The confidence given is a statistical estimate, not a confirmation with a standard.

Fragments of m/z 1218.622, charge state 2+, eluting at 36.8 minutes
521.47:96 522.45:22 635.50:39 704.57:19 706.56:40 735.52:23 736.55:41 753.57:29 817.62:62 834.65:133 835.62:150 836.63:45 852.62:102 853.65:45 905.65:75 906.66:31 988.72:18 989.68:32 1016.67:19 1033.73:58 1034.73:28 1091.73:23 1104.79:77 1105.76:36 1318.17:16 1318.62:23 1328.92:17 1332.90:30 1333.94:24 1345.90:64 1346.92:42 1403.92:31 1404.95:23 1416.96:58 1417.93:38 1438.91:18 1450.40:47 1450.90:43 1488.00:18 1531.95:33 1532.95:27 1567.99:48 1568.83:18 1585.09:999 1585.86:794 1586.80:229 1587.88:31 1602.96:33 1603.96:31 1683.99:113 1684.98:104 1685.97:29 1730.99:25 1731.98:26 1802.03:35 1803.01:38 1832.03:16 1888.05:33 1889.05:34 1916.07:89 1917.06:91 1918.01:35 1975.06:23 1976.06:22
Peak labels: y4 at 521.47, y5 at 635.50, y6 at 706.56, y8 at 905.65, y9 at 1033.73, y10 at 1104.79, y12 at 1345.90, y13 at 1416.96, y14 at 1488.00, y15 at 1585.09, y16 at 1683.99, y19 at 1975.06, b7 at 753.57, b8 at 852.62, b11 at 1091.73, b13 at 1332.90, b14 at 1403.92, b15 at 1531.95, b16 at 1602.96, b17 at 1730.99, b18 at 1802.03, b19 at 1916.07, y7-17 at 817.62, y9-17 at 1016.67, y12-17 at 1328.92, y15-17 at 1567.99, b7-18 at 735.52, b7-17 at 736.55, b8-17 at 835.62, y7 or b8-18 at 834.65, y4 isotope at 522.45, b8-17 isotope at 836.63, b8 isotope at 853.65, y8 isotope at 906.66, y9 isotope at 1034.73, y10 isotope at 1105.76, b13 isotope at 1333.94, y12 isotope at 1346.92, b14 isotope at 1404.95, y13 isotope at 1417.93, b15 isotope at 1532.95, y15-17 isotope at 1568.83, b16 isotope at 1603.96, y16 isotope at 1684.98, b17 isotope at 1731.98, b18 isotope at 1803.01, b19 isotope at 1917.06, y19 isotope at 1976.06
Top hit: NSFLSGFVPAAQLAQAQANPNYK
ID confidence: high, 99%
Elemental formula: C110H166N30O33; Monoisotopic mass: 2435.2234 Da; Matched intensity: 70%; Bonds covered: 13 of 22; From protein: Extracellular solute-binding protein, family 5 (Blon_0834, B7GQ56); Measured neutral mass: 2435.229 Da

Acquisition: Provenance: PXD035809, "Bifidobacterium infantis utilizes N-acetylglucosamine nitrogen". Species in the dataset: Bifidobacterium longum subsp. infantis and Bifidobacterium longum subsp. infantis ATCC 15697 = JCM 1222 = DSM 20088. Sample conditions: strain: ATCC 15697 (UMA 272); material: cells; medium: modified MRS with L-cysteine 0.03% only; time: mid-exponential phase. The proteins underwent trypsin digestion. Instrument = Orbitrap Fusion. The fragment scans are low resolution (about ±0.5 m/z).